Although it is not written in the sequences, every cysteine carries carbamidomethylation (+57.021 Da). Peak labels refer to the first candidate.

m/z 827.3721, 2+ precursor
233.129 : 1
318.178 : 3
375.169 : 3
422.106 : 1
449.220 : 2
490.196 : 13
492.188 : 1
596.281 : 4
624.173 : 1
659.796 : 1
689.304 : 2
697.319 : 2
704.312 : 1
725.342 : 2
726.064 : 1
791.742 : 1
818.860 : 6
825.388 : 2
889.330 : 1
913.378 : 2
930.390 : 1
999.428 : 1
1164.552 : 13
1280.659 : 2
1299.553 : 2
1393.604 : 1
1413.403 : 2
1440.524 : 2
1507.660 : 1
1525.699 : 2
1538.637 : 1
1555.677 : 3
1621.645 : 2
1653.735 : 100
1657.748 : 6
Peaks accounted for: 318.178 (y3) | 449.220 (y4) | 596.281 (y5) | 825.388 (y7) | 1164.552 (y10) | 1393.604 (y12) | 697.319 (y12^2) | 375.169 (b3) | 490.196 (b4) | 930.390 (b8) | 913.378 (b8-NH3) | 233.129 (a2) | 818.860 (prec-NH3^2) | 1653.735 (prec)
First choice: PYNDPNQTQFMNGK - 99%
Chemical formula: C71H104N20O24S
Calculated mass: 1652.7253 Da
Mass error: +2.6 ppm
Explained intensity: 81%
Precursor neutral mass: 1652.730 Da
Order not shown by the fragments: P1-Y2, P5-Q7, N12-K14

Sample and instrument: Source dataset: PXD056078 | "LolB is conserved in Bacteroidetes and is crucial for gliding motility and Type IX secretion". The sample analysed here came from Flavobacterium johnsoniae. Protein cleavage by trypsin. The data come from timsTOF Pro.